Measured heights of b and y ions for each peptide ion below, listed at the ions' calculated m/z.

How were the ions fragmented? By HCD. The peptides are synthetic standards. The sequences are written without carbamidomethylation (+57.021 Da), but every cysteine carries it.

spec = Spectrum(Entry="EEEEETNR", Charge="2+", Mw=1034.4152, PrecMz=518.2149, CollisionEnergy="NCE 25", data={
    175.119: (11, "y1"),
    259.092: (69, "b2"),
    289.162: (35, "y2"),
    388.135: (10, "b3"),
    389.172: (11, "y6 2+"),
    390.210: (100, "y3"),
    519.252: (87, "y4"),
    648.295: (70, "y5"),
    777.337: (59, "y6")
})

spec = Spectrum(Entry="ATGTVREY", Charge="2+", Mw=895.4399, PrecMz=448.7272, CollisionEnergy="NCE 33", data={
    173.092: (15, "b2"),
    182.081: (12, "y1"),
    467.225: (12, "y3"),
    566.293: (23, "y4"),
    667.341: (16, "y5"),
    724.362: (100, "y6"),
    825.410: (13, "y7")
})

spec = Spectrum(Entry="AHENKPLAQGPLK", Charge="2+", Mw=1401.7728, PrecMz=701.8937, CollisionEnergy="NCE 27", data={
    147.113: (9, "y1"),
    209.103: (74, "b2"),
    338.146: (44, "b3"),
    357.250: (8, "y3"),
    414.271: (27, "y4"),
    452.189: (22, "b4"),
    542.330: (8, "y5"),
    580.284: (36, "b5"),
    597.846: (15, "y11 2+"),
    613.367: (12, "y6"),
    628.841: (18, "b12 2+"),
    666.375: (42, "y12 2+"),
    790.421: (7, "b7"),
    823.504: (100, "y8"),
    861.458: (7, "b8"),
    951.599: (20, "y9"),
    989.516: (14, "b9"),
    1046.538: (8, "b10"),
    1065.641: (41, "y10"),
    1194.684: (54, "y11")
})

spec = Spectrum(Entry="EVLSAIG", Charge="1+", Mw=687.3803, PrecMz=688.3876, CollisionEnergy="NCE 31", data={
    189.123: (32, "y2"),
    229.118: (100, "b2"),
    260.160: (6, "y3"),
    342.202: (43, "b3"),
    347.193: (9, "y4"),
    429.234: (13, "b4"),
    500.271: (42, "b5"),
    613.356: (10, "b6")
})

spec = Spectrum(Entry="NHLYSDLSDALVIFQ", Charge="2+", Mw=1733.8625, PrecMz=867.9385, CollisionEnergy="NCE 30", data={
    147.076: (69, "y1"),
    252.109: (12, "b2"),
    294.145: (100, "y2"),
    365.193: (13, "b3"),
    407.229: (10, "y3"),
    422.203: (4, "b7 2+"),
    465.719: (3, "b8 2+"),
    506.297: (8, "y4"),
    523.233: (28, "b9 2+"),
    528.257: (9, "b4"),
    558.751: (61, "b10 2+"),
    615.289: (29, "b5"),
    619.381: (3, "y5"),
    664.828: (9, "b12 2+"),
    730.315: (12, "b6"),
    843.400: (17, "b7"),
    930.432: (6, "b8"),
    1045.458: (22, "b9"),
    1116.496: (67, "b10"),
    1229.580: (55, "b11"),
    1328.648: (43, "b12"),
    1441.732: (14, "b13")
})

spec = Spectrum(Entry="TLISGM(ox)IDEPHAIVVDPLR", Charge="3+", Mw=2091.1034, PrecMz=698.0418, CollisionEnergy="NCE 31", data={
    175.119: (19, "y1"),
    215.139: (82, "b2"),
    328.223: (8, "b3"),
    385.256: (100, "y3"),
    500.283: (3, "y4"),
    510.303: (7, "y9 2+"),
    558.830: (12, "y10 2+"),
    599.351: (7, "y5"),
    623.351: (4, "y11 2+"),
    680.865: (11, "y12 2+"),
    697.853: (24, "b13 2+"),
    732.396: (9, "b7"),
    737.407: (8, "y13 2+"),
    811.504: (15, "y7"),
    839.435: (21, "y15 2+"),
    882.541: (13, "y8"),
    882.951: (45, "y16 2+"),
    939.493: (21, "y17 2+"),
    976.466: (4, "b9"),
    1116.652: (33, "y10"),
    1245.695: (3, "y11")
})

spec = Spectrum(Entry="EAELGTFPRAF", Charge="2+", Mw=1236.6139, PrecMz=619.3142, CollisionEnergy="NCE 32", data={
    166.086: (31, "y1"),
    201.087: (21, "b2"),
    330.130: (25, "b3"),
    490.277: (47, "y4"),
    601.283: (4, "b6"),
    637.346: (30, "y5"),
    738.393: (27, "y6"),
    795.415: (100, "y7"),
    908.499: (41, "y8"),
    1037.542: (10, "y9"),
    1072.542: (4, "b10")
})

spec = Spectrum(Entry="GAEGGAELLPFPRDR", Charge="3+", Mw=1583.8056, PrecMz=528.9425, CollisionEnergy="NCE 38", data={
    129.066: (71, "b2"),
    175.119: (85, "y1"),
    258.108: (29, "b3"),
    272.154: (7, "y4 2+"),
    290.146: (7, "y2"),
    315.130: (28, "b4"),
    345.688: (5, "y5 2+"),
    394.214: (100, "y6 2+"),
    450.756: (45, "y7 2+"),
    507.298: (44, "y8 2+"),
    543.300: (10, "y4"),
    571.819: (36, "y9 2+"),
    607.338: (15, "y10 2+"),
    635.849: (31, "y11 2+"),
    648.341: (1, "b13 2+"),
    664.359: (89, "y12 2+"),
    690.368: (5, "y5"),
    728.881: (24, "y13 2+"),
    787.421: (43, "y6"),
    900.505: (5, "y7"),
    1013.589: (2, "y8")
})

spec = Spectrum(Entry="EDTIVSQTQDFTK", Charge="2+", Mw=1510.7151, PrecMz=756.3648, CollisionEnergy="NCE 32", data={
    147.113: (5, "y1"),
    245.077: (22, "b2"),
    248.160: (8, "y2"),
    346.124: (50, "b3"),
    395.229: (8, "y3"),
    459.209: (12, "b4"),
    510.256: (17, "y4"),
    558.277: (3, "b5"),
    638.314: (8, "y5"),
    739.362: (29, "y6"),
    867.421: (10, "y7"),
    954.453: (100, "y8"),
    1053.521: (78, "y9"),
    1166.605: (8, "y10"),
    1267.653: (3, "y11")
})

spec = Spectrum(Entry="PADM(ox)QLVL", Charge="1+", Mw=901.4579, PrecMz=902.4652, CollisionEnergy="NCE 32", data={
    169.097: (5, "b2"),
    231.170: (2, "y2"),
    284.124: (53, "b3"),
    431.159: (58, "b4"),
    559.218: (100, "b5"),
    672.302: (100, "b6"),
    771.371: (37, "b7")
})